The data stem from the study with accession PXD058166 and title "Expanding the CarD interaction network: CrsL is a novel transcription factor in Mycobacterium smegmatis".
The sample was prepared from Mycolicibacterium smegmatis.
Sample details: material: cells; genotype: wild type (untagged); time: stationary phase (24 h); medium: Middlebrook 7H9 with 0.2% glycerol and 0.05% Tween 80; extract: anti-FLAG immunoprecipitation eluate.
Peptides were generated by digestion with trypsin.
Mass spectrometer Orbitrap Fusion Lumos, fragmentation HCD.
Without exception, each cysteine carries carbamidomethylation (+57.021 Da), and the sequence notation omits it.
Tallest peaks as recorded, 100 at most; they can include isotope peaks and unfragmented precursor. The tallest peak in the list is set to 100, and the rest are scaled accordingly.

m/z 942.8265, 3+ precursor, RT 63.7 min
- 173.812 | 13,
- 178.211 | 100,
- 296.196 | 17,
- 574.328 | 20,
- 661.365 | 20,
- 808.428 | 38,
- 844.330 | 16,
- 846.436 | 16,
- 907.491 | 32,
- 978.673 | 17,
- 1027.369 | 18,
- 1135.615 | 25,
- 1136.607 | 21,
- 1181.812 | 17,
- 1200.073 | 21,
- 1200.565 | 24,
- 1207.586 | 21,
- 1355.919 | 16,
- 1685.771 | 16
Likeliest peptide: VDSAVLHDGDVVTIGNVDLVFSGGTLAR [possible, 60%]; else none of these [possible, 40%]
Peak labels: 574.328 y6, 661.365 y7, 808.428 y8, 907.491 y9, 1135.615 y11, 1207.586 b12, 846.436 b17 2+